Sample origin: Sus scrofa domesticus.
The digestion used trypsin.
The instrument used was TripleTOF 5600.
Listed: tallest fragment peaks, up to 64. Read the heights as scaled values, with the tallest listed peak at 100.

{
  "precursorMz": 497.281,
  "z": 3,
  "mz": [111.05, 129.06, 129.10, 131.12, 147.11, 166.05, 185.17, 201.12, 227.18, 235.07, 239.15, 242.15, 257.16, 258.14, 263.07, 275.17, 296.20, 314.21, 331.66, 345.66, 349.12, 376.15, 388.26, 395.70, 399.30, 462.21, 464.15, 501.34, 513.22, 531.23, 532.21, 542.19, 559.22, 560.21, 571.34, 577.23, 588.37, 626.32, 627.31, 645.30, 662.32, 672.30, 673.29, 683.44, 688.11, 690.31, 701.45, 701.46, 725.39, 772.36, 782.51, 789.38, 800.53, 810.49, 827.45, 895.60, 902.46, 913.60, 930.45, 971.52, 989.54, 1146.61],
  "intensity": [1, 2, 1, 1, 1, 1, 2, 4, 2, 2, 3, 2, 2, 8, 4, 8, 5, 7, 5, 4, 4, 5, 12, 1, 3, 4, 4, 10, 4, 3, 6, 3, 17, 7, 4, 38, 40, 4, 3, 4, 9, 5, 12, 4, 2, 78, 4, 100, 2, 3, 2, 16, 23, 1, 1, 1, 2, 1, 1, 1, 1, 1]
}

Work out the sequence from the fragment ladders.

The precursor is at m/z 497.281, its charge is 3+, and its neutral mass is 1488.821 Da.

y-ion ladder, read starting at the C-terminus, from H2O plus a proton (19.018):
y1 147.11: +128.09 = K
y2 275.17: +128.06 = Q
y3 388.26: +113.09 = L/I
y4 501.34: +113.08 = L/I
y5 588.37: +87.03 = S
y6 701.46: +113.09 = L/I
y7 800.53: +99.07 = V
y8 913.60: +113.07 = L/I
Remainder from the last y ion to MH+: 576.23 = a gap of unknown composition

b series, read from the N-terminus, starting from a proton (1.007):
b(n) 376.15: +375.14 = a gap of unknown composition
b(n) 577.23: +201.08 = tentatively N + S, order unknown
b(n) 690.31: +113.08 = L/I
b(n) 789.38: +99.07 = V
b(n) 902.46: +113.08 = L/I

Combined: {375.14}{201.08}LVLSLLQK. These steps give only the mass of each gap. Any L could be I.

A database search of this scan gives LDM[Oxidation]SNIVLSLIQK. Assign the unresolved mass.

375.14 Da is LDM[Oxidation], whose residues add up to 375.146.
201.08 Da is SN, whose residues add up to 201.075.
The peptide's calculated mass is 1488.822 Da.

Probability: 99%
Peak assignments:
m/z 147.11: y1
m/z 201.12: a2
m/z 227.18: internal LI
m/z 235.07: internal M[Oxidation]S
m/z 242.15: internal IQ
m/z 257.16: y2-H2O
m/z 258.14: y2-NH3
m/z 263.07: internal DM[Oxidation]
m/z 275.17: y2
m/z 314.21: internal LSL
m/z 349.12: internal M[Oxidation]SN
m/z 376.15: b3
m/z 388.26: y3
m/z 462.21: internal M[Oxidation]SNI
m/z 501.34: y4
m/z 559.22: b5-H2O
m/z 560.21: b5-NH3
m/z 571.34: y5-NH3
m/z 577.23: b5
m/z 588.37: y5
m/z 662.32: a6
m/z 672.30: b6-H2O
m/z 673.29: b6-NH3
m/z 683.44: y6-H2O
m/z 690.31: b6
m/z 701.46: y6
m/z 725.39: b7-CH4SO
m/z 772.36: b7-NH3
m/z 782.51: y7-H2O
m/z 789.38: b7
m/z 800.53: y7
m/z 895.60: y8-H2O
m/z 902.46: b8
m/z 913.60: y8